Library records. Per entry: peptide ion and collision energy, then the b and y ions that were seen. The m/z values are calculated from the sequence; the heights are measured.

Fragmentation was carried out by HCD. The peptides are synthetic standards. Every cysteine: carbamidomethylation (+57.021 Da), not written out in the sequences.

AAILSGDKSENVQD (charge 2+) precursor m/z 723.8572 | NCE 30
134.045(6%) [y1]
143.081(10%) [b2]
256.166(100%) [b3]
262.103(65%) [y2]
361.172(7%) [y3]
369.250(21%) [b4]
456.282(9%) [b5]
475.215(3%) [y4]
486.753(2%) [b10(2+)]
543.775(15%) [b11(2+)]
593.309(9%) [b12(2+)]
604.257(6%) [y5]
628.330(4%) [b7]
691.289(1%) [y6]
756.425(3%) [b8]
819.384(4%) [y7]
843.457(4%) [b9]
934.411(4%) [y8]
972.500(13%) [b10]
991.433(24%) [y9]
1078.465(46%) [y10]
1086.543(39%) [b11]
1185.611(32%) [b12]
1191.549(24%) [y11]
1304.633(1%) [y12]

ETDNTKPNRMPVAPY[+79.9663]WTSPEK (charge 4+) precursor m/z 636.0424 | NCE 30
147.113(6%) [y1]
231.098(1%) [b2]
276.155(2%) [y2]
373.208(16%) [y3]
460.240(14%) [y4]
544.228(100%) [y8(2+)]
561.288(14%) [y5]
579.747(7%) [y9(2+)]
692.338(4%) [b12(2+)]
727.856(11%) [b13(2+)]
732.682(1%) [y18(3+)]
747.367(12%) [y6]
771.024(4%) [y19(3+)]
804.707(3%) [y20(3+)]
897.898(3%) [b15(2+)]
926.926(6%) [y15(2+)]
990.397(7%) [y7]
1087.450(14%) [y8]
1158.487(1%) [y9]

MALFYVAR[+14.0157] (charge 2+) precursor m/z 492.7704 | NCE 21
189.135(3%) [y1]
203.085(75%) [b2]
260.172(7%) [y2]
316.169(53%) [b3]
335.190(3%) [y5(2+)]
359.240(19%) [y3]
391.732(31%) [y6(2+)]
427.250(3%) [y7(2+)]
463.237(12%) [b4]
522.303(85%) [y4]
626.301(3%) [b5]
669.372(100%) [y5]
725.369(2%) [b6]
782.456(75%) [y6]
853.493(31%) [y7]

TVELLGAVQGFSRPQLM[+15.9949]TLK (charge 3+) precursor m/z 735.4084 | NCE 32
147.113(16%) [y1]
201.123(64%) [b2]
260.197(9%) [y2]
330.166(64%) [b3]
361.245(10%) [y3]
443.250(23%) [b4]
508.280(5%) [y4]
613.356(2%) [b6]
647.353(14%) [y11(2+)]
679.875(4%) [b13(2+)]
684.393(2%) [b7]
711.382(19%) [y12(2+)]
760.916(16%) [y13(2+)]
783.461(2%) [b8]
796.435(14%) [y14(2+)]
824.946(100%) [y15(2+)]
846.475(6%) [y7]
881.488(51%) [y16(2+)]
938.030(21%) [y17(2+)]
1002.551(41%) [y18(2+)]
1029.556(4%) [b19(2+)]
1293.698(7%) [y11]
1358.743(2%) [b13]
1421.757(5%) [y12]

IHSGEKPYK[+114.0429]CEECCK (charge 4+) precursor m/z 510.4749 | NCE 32
147.113(13%) [y1]
251.150(100%) [b2]
307.143(34%) [y2]
338.182(12%) [b3]
395.204(6%) [b4]
443.149(6%) [y6(2+)]
456.732(3%) [b8(2+)]
463.186(4%) [y9(3+)]
467.174(78%) [y3]
524.246(32%) [b5]
564.218(9%) [y7(2+)]
596.217(51%) [y4]
596.917(11%) [y13(3+)]
642.603(46%) [y14(3+)]
645.749(6%) [y8(2+)]
652.341(11%) [b6]
694.276(49%) [y9(2+)]
725.259(32%) [y5]
758.323(9%) [y10(2+)]
822.844(9%) [y11(2+)]
851.355(5%) [y12(2+)]
866.875(8%) [b13(2+)]
885.290(41%) [y6]
894.871(10%) [y13(2+)]
1127.428(5%) [y7]
1387.544(5%) [y9]

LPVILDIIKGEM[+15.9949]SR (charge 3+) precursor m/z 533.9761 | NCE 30
211.144(22%) [b2]
310.213(20%) [b3]
362.176(8%) [y6(2+)]
418.718(7%) [y7(2+)]
423.297(7%) [b4]
532.774(17%) [y9(2+)]
589.316(44%) [y10(2+)]
595.250(37%) [y5]
645.858(100%) [y11(2+)]
651.408(17%) [b6]
695.392(88%) [y12(2+)]
723.345(29%) [y6]
743.919(47%) [y13(2+)]
764.492(7%) [b7]
836.429(12%) [y7]
949.514(3%) [y8]
1064.541(7%) [y9]
1177.625(5%) [y10]

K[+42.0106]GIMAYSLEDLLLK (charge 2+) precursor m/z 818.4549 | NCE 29
147.113(3%) [y1]
228.134(41%) [b2]
260.197(10%) [y2]
341.218(100%) [b3]
373.281(10%) [y3]
472.259(10%) [b4]
486.365(9%) [y4]
543.296(5%) [b5]
601.392(7%) [y5]
706.359(4%) [b6]
730.435(8%) [y6]
843.519(13%) [y7]
930.551(36%) [y8]
1093.614(55%) [y9]
1164.651(59%) [y10]
1295.692(56%) [y11]
1408.776(10%) [y12]
1465.797(9%) [y13]

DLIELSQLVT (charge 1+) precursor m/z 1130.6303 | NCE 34
219.134(3%) [y2]
229.118(39%) [b2]
332.218(1%) [y3]
342.202(63%) [b3]
460.277(3%) [y4]
471.245(100%) [b4]
584.329(41%) [b5]
671.361(16%) [b6]
799.420(15%) [b7]
912.504(16%) [b8]